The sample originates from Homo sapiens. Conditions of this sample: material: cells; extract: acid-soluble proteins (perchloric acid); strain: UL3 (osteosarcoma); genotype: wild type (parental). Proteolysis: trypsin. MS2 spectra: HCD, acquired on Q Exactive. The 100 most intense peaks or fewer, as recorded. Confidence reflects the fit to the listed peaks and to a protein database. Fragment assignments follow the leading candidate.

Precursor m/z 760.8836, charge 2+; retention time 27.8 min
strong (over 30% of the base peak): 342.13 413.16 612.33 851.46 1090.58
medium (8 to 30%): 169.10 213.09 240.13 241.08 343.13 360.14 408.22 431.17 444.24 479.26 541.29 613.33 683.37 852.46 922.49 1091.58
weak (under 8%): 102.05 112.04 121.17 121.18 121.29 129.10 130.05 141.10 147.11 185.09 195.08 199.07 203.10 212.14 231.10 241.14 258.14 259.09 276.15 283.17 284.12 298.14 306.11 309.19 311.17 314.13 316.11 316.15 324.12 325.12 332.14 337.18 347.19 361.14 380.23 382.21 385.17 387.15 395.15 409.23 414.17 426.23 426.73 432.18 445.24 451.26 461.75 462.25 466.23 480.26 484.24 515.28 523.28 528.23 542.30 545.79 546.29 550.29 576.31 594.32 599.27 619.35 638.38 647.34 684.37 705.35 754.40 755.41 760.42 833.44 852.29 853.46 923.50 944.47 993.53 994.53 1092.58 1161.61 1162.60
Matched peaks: y(1) at 147.11; y(2) at 276.15; y(3) at 347.19; y(4) at 444.24; y(5) at 541.29; y(6) at 612.33; y(7) at 683.37; y(8) at 754.40; y(9) at 851.46; y(9)++ at 426.23; y(10) at 922.49; y(10)++ at 461.75; y(11) at 993.53; y(12) at 1090.58; y(12)++ at 545.79; b(1) at 130.05; b(2) at 259.09; b(3) at 360.14; b(4) at 431.17; b(5) at 528.23; b(6) at 599.27; y(1)-H2O at 129.10; y(2)-H2O at 258.14; y(5)-H2O at 523.28; y(6)-H2O at 594.32; y(9)-H2O at 833.44; b(2)-H2O at 241.08; b(3)-H2O at 342.13; b(4)-H2O at 413.16; a(1) at 102.05; a(2) at 231.10; a(3) at 332.14; internal-AP-CO at 141.10; internal-AP at 169.10; internal-APA at 240.13; internal-PAE at 298.14; internal-APAA at 311.17; internal-PAAP at 337.18; internal-PAAPA at 408.22; internal-PAAPAA at 479.26; internal-APA iso1 at 241.14; b(3)-H2O iso1 at 343.13; b(3) iso1 at 361.14; internal-PAAPA iso1 at 409.23; b(4)-H2O iso1 at 414.17; y(9)++ iso1 at 426.73; b(4) iso1 at 432.18; y(4) iso1 at 445.24; y(10)++ iso1 at 462.25; internal-PAAPAA iso1 at 480.26; y(5) iso1 at 542.30; y(12)++ iso1 at 546.29; y(6) iso1 at 613.33; y(7) iso1 at 684.37; y(8) iso1 at 755.41; y(9) iso1 at 852.46; y(9) iso2 at 853.46; y(10) iso1 at 923.50; y(11) iso1 at 994.53; y(12) iso1 at 1091.58; y(12) iso2 at 1092.58
ID: (ac)-SETAPAAPAAAPPAEK, 0.99
Calculated mass: 1519.7518 Da
Precursor mass error: +0.5 ppm
Matched intensity: 89%
Bonds covered: 15 of 15
Species: Homo sapiens
Measured neutral mass: 1519.753 Da